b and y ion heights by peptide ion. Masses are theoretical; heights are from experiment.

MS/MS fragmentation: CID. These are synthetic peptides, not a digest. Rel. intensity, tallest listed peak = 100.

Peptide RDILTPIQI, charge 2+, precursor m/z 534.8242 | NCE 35
260.160 10 y(2)+
272.135 1 b(2)+
300.179 1 b(5)++
348.706 4 b(6)++
373.245 1 y(3)+
385.219 2 b(3)+
405.248 13 b(7)++
469.277 100 b(8)++
470.297 58 y(4)+
498.303 13 b(4)+
571.345 9 y(5)+
599.351 74 b(5)+
684.429 1 y(6)+
696.404 1 b(6)+
797.513 1 y(7)+
809.488 32 b(7)+
912.540 1 y(8)+
937.547 8 b(8)+

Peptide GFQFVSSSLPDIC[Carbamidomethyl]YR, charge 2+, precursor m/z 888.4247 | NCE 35
333.156 1 b(3)+
338.182 1 y(2)+
468.734 1 y(7)++
480.224 3 b(4)+
498.213 22 y(3)+
512.250 1 y(8)++
555.766 1 y(9)++
579.293 7 b(5)+
599.282 1 y(10)++
611.297 4 y(4)+
648.816 2 y(11)++
666.325 4 b(6)+
722.350 1 y(12)++
726.324 2 y(5)+
753.357 3 b(7)+
786.380 2 y(13)++
823.377 100 y(6)+
840.389 5 b(8)+
936.461 28 y(7)+
953.473 16 b(9)+
1023.493 13 y(8)+
1050.526 1 b(10)+
1110.525 11 y(9)+
1165.552 1 b(11)+
1197.557 23 y(10)+
1278.636 13 b(12)+
1296.625 4 y(11)+
1438.667 1 b(13)+
1443.694 2 y(12)+
1571.752 1 y(13)+
1601.730 1 b(14)+

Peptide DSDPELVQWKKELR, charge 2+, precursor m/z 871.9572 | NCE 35
288.203 5 y(2)+
318.093 1 b(3)+
415.146 1 b(4)+
417.246 3 y(3)+
494.290 1 y(7)++
543.825 2 y(8)++
544.189 2 b(5)+
545.341 5 y(4)+
600.367 5 y(9)++
657.273 4 b(6)+
673.436 5 y(5)+
713.414 81 y(11)++
728.359 1 b(12)++
756.341 9 b(7)+
770.928 3 y(12)++
784.901 3 b(13)++
814.444 100 y(13)++
859.515 8 y(6)+
884.400 2 b(8)+
987.573 14 y(7)+
1070.479 2 b(9)+
1086.642 10 y(8)+
1198.574 1 b(10)+
1199.726 4 y(9)+
1326.669 1 b(11)+
1328.769 1 y(10)+
1425.821 1 y(11)+
1455.711 2 b(12)+
1540.848 1 y(12)+
1568.796 2 b(13)+
1627.880 1 y(13)+

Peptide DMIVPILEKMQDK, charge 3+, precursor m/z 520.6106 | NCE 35
147.113 3 y(1)+
195.603 1 y(3)++
247.075 3 b(2)+
261.123 5 y(4)++
262.140 38 y(2)+
325.171 3 y(5)++
360.159 3 b(3)+
390.198 18 y(3)+
446.234 6 y(7)++
459.227 6 b(4)+
551.302 8 y(9)++
556.280 5 b(5)+
585.817 94 b(10)++
600.836 100 y(10)++
649.334 27 y(5)+
657.378 49 y(11)++
669.364 5 b(6)+
707.359 10 b(12)++
778.376 83 y(6)+
782.448 2 b(7)+
891.460 1 y(7)+
911.491 13 b(8)+
1101.597 1 y(9)+
1170.626 1 b(10)+

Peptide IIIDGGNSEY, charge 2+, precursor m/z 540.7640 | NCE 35
182.081 51 y(1)+
227.175 19 b(2)+
311.124 6 y(2)+
340.259 22 b(3)+
398.156 11 y(3)+
455.286 18 b(4)+
512.199 39 y(4)+
512.308 39 b(5)+
569.220 7 y(5)+
569.329 7 b(6)+
626.242 12 y(6)+
683.372 11 b(7)+
741.269 37 y(7)+
770.404 9 b(8)+
854.353 4 y(8)+
899.447 100 b(9)+
967.437 1 y(9)+

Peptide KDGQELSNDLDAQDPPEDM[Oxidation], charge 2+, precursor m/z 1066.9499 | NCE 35
301.151 1 b(3)+
410.123 1 y(3)+
429.209 1 b(4)+
494.223 1 b(9)++
507.176 8 y(4)+
558.252 2 b(5)+
604.228 85 y(5)+
608.278 1 b(11)++
671.336 7 b(6)+
707.826 1 b(13)++
719.255 16 y(6)+
758.368 3 b(7)+
765.339 1 b(14)++
813.866 6 b(15)++
847.314 4 y(7)+
862.392 2 b(16)++
872.411 4 b(8)+
918.351 12 y(8)+
926.913 6 b(17)++
984.427 23 b(18)++
987.438 7 b(9)+
1033.378 7 y(9)+
1100.522 10 b(10)+
1146.462 2 y(10)+
1215.549 16 b(11)+
1261.489 2 y(11)+
1286.586 9 b(12)+
1375.532 2 y(12)+
1414.645 22 b(13)+
1462.564 7 y(13)+
1529.671 100 b(14)+
1575.648 2 y(14)+
1626.724 3 b(15)+
1704.691 1 y(15)+
1723.777 1 b(16)+
1852.820 2 b(17)+
1889.771 1 y(17)+

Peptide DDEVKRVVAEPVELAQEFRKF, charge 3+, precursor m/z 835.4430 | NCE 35
294.137 5 b(5)++
294.181 5 y(2)+
299.179 1 y(4)++
360.104 12 b(3)+
363.700 1 y(5)++
372.188 1 b(6)++
421.722 2 b(7)++
427.730 3 y(6)++
450.282 12 y(3)+
459.172 6 b(4)+
463.248 10 y(7)++
471.256 2 b(8)++
506.775 4 b(9)++
519.790 9 y(8)++
571.296 20 b(10)++
584.311 9 y(9)++
587.267 2 b(5)+
597.351 48 y(4)+
619.822 18 b(11)++
633.846 5 y(10)++
669.357 29 b(12)++
682.372 79 y(11)++
726.393 52 y(5)+
733.878 43 b(13)++
743.368 10 b(6)+
746.893 9 y(12)++
782.412 22 y(13)++
790.420 20 b(14)++
842.437 7 b(7)+
854.452 69 y(6)+
881.480 10 y(15)++
889.968 22 b(16)++
925.489 100 y(7)+
941.505 27 b(8)+
954.489 24 b(17)++
959.531 11 y(16)++
1012.542 24 b(9)+
1023.578 11 y(17)++
1028.023 7 b(18)++
1038.573 50 y(8)+
1073.113 6 y(18)++
1106.074 54 b(19)++
1137.634 4 y(19)++
1141.585 86 b(10)+
1167.616 49 y(9)+
1238.638 1 b(11)+
1266.684 8 y(10)+
1337.706 9 b(12)+
1363.737 23 y(11)+
1466.749 10 b(13)+
1492.779 2 y(12)+
1563.817 2 y(13)+
1579.833 3 b(14)+
1650.870 2 b(15)+
1662.885 1 y(14)+
1761.953 1 y(15)+
1778.928 1 b(16)+
1907.971 1 b(17)+

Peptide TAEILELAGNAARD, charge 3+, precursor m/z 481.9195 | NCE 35
134.045 1 y(1)+
173.092 13 b(2)+
181.095 2 y(3)++
273.635 8 y(5)++
290.146 24 y(2)+
302.135 13 b(3)+
302.146 13 y(6)++
337.664 28 y(7)++
361.183 70 y(3)+
394.206 54 y(8)++
415.219 100 b(4)+
432.220 36 y(4)+
458.728 29 y(9)++
515.270 12 y(10)++
528.303 14 b(5)+
546.263 38 y(5)+
571.812 10 y(11)++
603.284 95 y(6)+
636.333 35 y(12)++
655.857 83 b(13)++
657.345 59 b(6)+
671.852 1 y(13)++
674.322 23 y(7)+
770.429 44 b(7)+
787.406 1 y(8)+
841.467 10 b(8)+
898.488 3 b(9)+
916.448 1 y(9)+
1012.531 1 b(10)+
1083.568 2 b(11)+